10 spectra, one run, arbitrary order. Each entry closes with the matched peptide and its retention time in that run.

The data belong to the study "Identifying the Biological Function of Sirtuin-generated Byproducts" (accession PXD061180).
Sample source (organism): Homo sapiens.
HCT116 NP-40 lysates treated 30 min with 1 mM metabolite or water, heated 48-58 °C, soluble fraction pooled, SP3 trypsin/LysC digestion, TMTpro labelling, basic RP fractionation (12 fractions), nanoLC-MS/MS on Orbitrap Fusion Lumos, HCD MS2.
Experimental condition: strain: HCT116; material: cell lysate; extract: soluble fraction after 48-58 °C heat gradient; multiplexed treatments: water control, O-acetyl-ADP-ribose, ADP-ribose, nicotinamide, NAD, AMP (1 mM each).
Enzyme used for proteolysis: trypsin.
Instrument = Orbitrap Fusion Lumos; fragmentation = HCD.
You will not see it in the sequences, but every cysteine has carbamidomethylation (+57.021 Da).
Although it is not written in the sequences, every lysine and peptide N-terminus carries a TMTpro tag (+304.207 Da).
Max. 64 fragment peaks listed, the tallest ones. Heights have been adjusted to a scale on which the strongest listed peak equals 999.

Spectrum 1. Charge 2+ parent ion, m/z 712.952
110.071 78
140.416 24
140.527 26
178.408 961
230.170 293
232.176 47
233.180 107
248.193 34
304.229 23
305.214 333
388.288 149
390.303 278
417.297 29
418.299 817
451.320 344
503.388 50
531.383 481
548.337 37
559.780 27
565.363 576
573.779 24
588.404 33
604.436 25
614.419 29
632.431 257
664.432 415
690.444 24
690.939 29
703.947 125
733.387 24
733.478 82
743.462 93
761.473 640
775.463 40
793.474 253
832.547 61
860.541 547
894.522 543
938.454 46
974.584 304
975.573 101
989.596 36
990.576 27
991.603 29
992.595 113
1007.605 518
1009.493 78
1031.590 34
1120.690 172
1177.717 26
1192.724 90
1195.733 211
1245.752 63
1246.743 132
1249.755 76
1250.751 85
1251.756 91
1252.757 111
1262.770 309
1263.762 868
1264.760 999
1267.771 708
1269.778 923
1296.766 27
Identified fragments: whole tag at 305.214; a1 at 390.303; b1 at 418.299; y1 at 451.320; a2 at 503.388; b2 at 531.383; y2-NH3 at 548.337; y2 at 565.363; a3 at 604.436; b3-H2O at 614.419; b3 at 632.431; y3 at 664.432; precursor-H2O 2+ at 703.947; a4 at 733.478; b4-H2O at 743.462; b4 at 761.473; y4-H2O at 775.463; y4 at 793.474; a5 at 832.547; b5 at 860.541; y5 at 894.522; b6 at 974.584; y6-H2O at 989.596; y6-NH3 at 990.576; y6 at 1007.605
Best candidate: LLTEVNK, very high
Retention time: 39.9 min

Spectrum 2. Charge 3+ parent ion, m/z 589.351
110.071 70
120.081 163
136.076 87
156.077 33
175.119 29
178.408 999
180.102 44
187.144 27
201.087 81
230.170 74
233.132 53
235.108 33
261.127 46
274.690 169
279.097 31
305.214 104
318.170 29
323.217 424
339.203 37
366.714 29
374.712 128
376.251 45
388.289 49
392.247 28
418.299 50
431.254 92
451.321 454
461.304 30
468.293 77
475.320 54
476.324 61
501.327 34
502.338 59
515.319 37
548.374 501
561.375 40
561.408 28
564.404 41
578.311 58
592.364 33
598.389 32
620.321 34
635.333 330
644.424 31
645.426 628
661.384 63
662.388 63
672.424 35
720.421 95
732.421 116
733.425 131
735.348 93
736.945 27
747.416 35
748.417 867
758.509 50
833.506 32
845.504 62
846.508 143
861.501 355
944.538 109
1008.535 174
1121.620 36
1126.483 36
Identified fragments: int. LM[Oxidation]-CO at 233.132; int. LM[Oxidation] at 261.127; y2 2+ at 274.690; whole tag at 305.214; y3 2+ at 323.217; b1 at 392.247; y1 at 451.321; y2 at 548.374; b3 at 578.311; b4 at 635.333; y3 at 645.426; a5 at 720.421; b5 at 748.417; y4 at 758.509; a6 at 833.506; b6 at 861.501; b7-CH4SO at 944.538; b7 at 1008.535; b8 at 1121.620
Best candidate: SAN[Deamidated]GLLM[Oxidation]LPPK, very high
Retention time: 63.8 min

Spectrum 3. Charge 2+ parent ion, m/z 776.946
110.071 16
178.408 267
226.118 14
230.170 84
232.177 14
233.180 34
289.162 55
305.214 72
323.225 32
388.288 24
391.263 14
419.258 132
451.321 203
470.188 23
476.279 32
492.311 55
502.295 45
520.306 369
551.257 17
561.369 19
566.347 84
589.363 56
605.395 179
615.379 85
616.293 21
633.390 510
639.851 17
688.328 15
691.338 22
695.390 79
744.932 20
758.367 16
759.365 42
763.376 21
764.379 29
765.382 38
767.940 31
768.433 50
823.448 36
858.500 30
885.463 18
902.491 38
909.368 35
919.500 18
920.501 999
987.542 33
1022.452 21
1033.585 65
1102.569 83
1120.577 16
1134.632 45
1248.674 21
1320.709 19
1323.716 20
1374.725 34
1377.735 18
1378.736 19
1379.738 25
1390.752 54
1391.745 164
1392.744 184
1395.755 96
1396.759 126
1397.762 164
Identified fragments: int. PQ at 226.118; whole tag at 305.214; a1 at 391.263; b1 at 419.258; y1 at 451.321; int. PQED at 470.188; a2 at 492.311; b2-H2O at 502.295; b2 at 520.306; y2 at 566.347; a3 at 605.395; b3-H2O at 615.379; b3 at 633.390; y3 at 695.390; precursor-H2O 2+ at 767.940; precursor-NH3 2+ at 768.433; y4 at 823.448; b5 at 858.500; y5-H2O at 902.491; y5 at 920.501; b6 at 987.542; y6 at 1033.585; b7 at 1102.569; y7 at 1134.632
Best candidate: NTIPQEDK, very high
Retention time: 12.2 min

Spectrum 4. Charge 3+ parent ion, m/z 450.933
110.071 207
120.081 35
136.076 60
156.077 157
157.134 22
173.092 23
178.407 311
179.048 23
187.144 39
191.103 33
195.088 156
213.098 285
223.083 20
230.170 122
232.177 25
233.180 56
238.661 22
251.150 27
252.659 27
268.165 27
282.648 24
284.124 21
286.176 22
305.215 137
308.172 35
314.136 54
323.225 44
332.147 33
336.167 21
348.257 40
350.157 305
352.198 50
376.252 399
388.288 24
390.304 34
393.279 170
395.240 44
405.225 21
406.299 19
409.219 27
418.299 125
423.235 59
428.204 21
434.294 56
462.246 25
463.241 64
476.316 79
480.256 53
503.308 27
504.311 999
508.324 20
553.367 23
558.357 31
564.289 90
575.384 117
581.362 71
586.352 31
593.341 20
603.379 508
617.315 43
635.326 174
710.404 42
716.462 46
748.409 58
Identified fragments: H immonium at 110.071; y1 at 156.077; int. AT at 173.092; y2-H2O at 195.088; y2 at 213.098; int. IH at 251.150; int. LAT-H2O at 268.165; y5 2+ at 282.648; int. LAT at 286.176; whole tag at 305.215; int. IHG at 308.172; y3-H2O at 332.147; a1 at 348.257; y3 at 350.157; int. TIH at 352.198; b1 at 376.252; int. TIHG at 409.219; int. ATIH at 423.235; y4 at 463.241; a2 at 476.316; b2 at 504.311; y5 at 564.289; a3 at 575.384; b3-NH3 at 586.352; b3 at 603.379; y6-H2O at 617.315; y6 at 635.326; b4 at 716.462; y7 at 748.409
Best candidate: AQVLATIHGH, very high
Retention time: 21.1 min

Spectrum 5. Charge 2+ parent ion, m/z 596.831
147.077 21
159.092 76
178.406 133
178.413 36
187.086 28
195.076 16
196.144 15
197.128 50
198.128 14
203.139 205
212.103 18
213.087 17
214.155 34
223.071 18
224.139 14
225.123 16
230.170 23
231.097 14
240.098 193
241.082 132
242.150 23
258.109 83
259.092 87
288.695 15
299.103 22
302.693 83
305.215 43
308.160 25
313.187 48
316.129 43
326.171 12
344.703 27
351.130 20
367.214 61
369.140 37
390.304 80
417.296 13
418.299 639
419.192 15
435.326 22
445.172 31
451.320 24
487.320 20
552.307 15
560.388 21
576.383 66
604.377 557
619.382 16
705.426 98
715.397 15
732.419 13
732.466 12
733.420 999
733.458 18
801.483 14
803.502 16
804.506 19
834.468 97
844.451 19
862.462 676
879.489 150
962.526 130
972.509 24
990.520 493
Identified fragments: W immonium at 159.092; y2 at 203.139; int. QL-CO at 214.155; int. EE-CO at 231.097; int. EQ-H2O at 240.098; int. EE-H2O at 241.082; int. QL at 242.150; int. EQ at 258.109; int. EE at 259.092; whole tag at 305.215; y3-H2O at 313.187; int. WE at 316.129; a1 at 390.304; b1 at 418.299; int. WEE at 445.172; a2 at 576.383; b2 at 604.377; a3 at 705.426; b3 at 733.420; a4 at 834.468; b4-H2O at 844.451; b4 at 862.462; a5 at 962.526; b5-H2O at 972.509; b5 at 990.520
Best candidate: LWEEQLA, high
Retention time: 61.9 min

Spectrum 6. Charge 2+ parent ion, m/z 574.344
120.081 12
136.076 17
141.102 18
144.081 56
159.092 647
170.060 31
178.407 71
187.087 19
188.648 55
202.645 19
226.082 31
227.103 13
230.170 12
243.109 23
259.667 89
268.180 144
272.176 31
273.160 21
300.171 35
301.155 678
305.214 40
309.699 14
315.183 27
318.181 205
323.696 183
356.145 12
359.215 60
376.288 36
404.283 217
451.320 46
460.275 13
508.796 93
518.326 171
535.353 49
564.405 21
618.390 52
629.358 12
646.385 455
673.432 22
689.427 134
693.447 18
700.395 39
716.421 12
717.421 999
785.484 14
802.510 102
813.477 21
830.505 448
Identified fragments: W immonium at 159.092; int. NQ at 243.109; y2-H2O at 300.171; whole tag at 305.214; y2 at 318.181; a1 at 376.288; b1 at 404.283; b2 at 518.326; a3 at 618.390; b3-NH3 at 629.358; b3 at 646.385; a4 at 689.427; b4-NH3 at 700.395; b4 at 717.421; a5 at 802.510; b5-NH3 at 813.477; b5 at 830.505
Best candidate: VNQAIWL, very high
Retention time: 77.2 min

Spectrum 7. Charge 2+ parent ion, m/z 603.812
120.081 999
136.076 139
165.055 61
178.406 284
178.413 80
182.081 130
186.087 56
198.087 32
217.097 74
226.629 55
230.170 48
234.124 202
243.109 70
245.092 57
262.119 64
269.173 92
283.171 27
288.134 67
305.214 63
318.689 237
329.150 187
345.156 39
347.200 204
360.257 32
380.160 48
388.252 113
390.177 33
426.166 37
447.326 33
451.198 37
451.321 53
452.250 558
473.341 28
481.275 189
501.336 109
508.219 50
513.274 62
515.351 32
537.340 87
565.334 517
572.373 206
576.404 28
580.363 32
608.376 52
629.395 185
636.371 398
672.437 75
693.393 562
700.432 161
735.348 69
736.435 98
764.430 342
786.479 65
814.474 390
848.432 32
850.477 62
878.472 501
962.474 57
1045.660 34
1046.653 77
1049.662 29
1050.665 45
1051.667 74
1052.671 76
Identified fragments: F immonium at 120.081; Y immonium at 136.076; y1 at 182.081; int. AN at 186.087; int. NF-CO at 234.124; int. GAN at 243.109; int. NF at 262.119; whole tag at 305.214; y2 at 329.150; int. GANF at 390.177; y3-NH3 at 426.166; b1 at 452.250; b2-CH4SO at 501.336; a2 at 537.340; b2 at 565.334; b3-CH4SO at 572.373; a3 at 608.376; b4-CH4SO at 629.395; b3 at 636.371; b4 at 693.393; b5-CH4SO at 700.432; a5 at 736.435; b5 at 764.430; b6-CH4SO at 814.474; a6 at 850.477; b6 at 878.472
Best candidate: M[Oxidation]IAGANFY, very high
Retention time: 38.8 min

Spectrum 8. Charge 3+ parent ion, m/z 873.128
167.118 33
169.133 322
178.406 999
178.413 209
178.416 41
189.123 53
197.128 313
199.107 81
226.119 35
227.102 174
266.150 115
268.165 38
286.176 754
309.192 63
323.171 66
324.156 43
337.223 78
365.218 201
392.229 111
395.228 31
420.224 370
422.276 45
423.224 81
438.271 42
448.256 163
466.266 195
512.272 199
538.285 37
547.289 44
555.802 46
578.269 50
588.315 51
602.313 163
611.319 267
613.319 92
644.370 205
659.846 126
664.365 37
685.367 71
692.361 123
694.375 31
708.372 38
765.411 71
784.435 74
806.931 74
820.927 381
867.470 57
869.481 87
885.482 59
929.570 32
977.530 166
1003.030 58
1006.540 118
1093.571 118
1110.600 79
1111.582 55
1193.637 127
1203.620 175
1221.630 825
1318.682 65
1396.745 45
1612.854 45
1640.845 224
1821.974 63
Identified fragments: int. PV-CO at 169.133; y2 at 189.123; int. PV at 197.128; int. TP at 199.107; int. PQ at 226.119; int. PE at 227.102; int. PPA at 266.150; y3-H2O at 268.165; y3 at 286.176; int. PQP at 323.171; int. PEP at 324.156; int. PPAV at 365.218; int. QPPP at 420.224; int. PEPV at 423.224; int. PPAVT at 466.266; y5 at 512.272; b8-H2O 2+ at 538.285; b8 2+ at 547.289; int. PQHSQ at 578.269; int. PPQPPA at 588.315; b9-H2O 2+ at 602.313; b9 2+ at 611.319; y6 at 613.319; b4 at 644.370; b10 2+ at 659.846; y7-H2O at 694.375; b11 2+ at 708.372; y8-H2O at 765.411; b13 2+ at 820.927; b6 at 869.481; y10 at 977.530; b17 2+ at 1003.030; b7 at 1006.540; b8 at 1093.571; a9 at 1193.637; b9-H2O at 1203.620; b9 at 1221.630; b10 at 1318.682; y14 at 1396.745; a13 at 1612.854; b13 at 1640.845
Best candidate: GGPQPQHSQPPPQPPAVTPEPVA, very high
Retention time: 25.5 min

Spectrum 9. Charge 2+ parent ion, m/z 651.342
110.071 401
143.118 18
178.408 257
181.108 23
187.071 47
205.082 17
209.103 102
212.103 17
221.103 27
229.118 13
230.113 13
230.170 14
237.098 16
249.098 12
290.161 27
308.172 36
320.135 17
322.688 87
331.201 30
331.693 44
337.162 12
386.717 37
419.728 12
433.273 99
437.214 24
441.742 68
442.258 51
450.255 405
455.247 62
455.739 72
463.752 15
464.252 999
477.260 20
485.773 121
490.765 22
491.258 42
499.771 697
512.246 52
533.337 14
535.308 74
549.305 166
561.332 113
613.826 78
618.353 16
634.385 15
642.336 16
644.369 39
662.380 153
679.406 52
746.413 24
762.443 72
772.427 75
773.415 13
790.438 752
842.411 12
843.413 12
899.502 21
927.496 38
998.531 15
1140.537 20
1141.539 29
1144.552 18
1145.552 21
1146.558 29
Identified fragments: H immonium at 110.071; int. HA-CO at 181.108; y2-H2O at 187.071; y2 at 205.082; int. HA at 209.103; int. QT-H2O at 212.103; int. VE at 229.118; int. QT at 230.113; int. HAV at 308.172; int. QHA at 337.162; b1 at 433.273; int. HAVE at 437.214; b5-H2O 2+ at 455.247; b5-NH3 2+ at 455.739; b5 2+ at 464.252; b6-H2O 2+ at 490.765; b6-NH3 2+ at 491.258; b6 2+ at 499.771; y5 at 512.246; a2 at 533.337; b7 2+ at 549.305; b2 at 561.332; b8 2+ at 613.826; a3 at 634.385; precursor-H2O 2+ at 642.336; b3-H2O at 644.369; b3 at 662.380; a4 at 762.443; b4-H2O at 772.427; b4-NH3 at 773.415; b4 at 790.438; a5 at 899.502; b5 at 927.496; b6 at 998.531
Best candidate: QQTQHAVEG, very high
Retention time: 8.5 min

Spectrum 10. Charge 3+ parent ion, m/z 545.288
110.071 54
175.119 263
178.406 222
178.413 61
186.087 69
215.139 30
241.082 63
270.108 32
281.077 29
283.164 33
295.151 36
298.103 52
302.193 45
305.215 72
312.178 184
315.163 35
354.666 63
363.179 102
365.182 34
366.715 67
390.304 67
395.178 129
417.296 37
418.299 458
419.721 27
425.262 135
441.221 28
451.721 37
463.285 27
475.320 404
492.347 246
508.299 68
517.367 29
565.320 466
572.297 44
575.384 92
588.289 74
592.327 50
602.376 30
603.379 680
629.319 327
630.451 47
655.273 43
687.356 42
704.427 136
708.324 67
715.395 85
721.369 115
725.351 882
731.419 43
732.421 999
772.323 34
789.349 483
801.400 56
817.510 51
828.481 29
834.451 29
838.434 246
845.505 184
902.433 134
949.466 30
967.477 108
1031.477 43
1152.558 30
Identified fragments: H immonium at 110.071; y1 at 175.119; int. GQ at 186.087; y5-CH4SO 2+ at 283.164; y2-NH3 at 295.151; whole tag at 305.215; y2 at 312.178; y5 2+ at 315.163; y6-CH4SO 2+ at 363.179; a1 at 390.304; y6 2+ at 395.178; b1 at 418.299; y7-CH4SO 2+ at 419.721; y3 at 425.262; y7 2+ at 451.721; b2 at 475.320; y4-CH4SO at 508.299; y5-CH4SO at 565.320; y4 at 572.297; a3 at 575.384; b3 at 603.379; y5 at 629.319; a4 at 704.427; b4-NH3 at 715.395; b10-H2O 2+ at 721.369; y6-CH4SO at 725.351; b4 at 732.421; y6-NH3 at 772.323; y6 at 789.349; a5 at 817.510; b5-NH3 at 828.481; y7-CH4SO at 838.434; b5 at 845.505; y7 at 902.433; y8-CH4SO at 967.477; y8 at 1031.477; y10-CH4SO at 1152.558
Best candidate: LGQELCGM[Oxidation]LHR, very high
Retention time: 24.7 min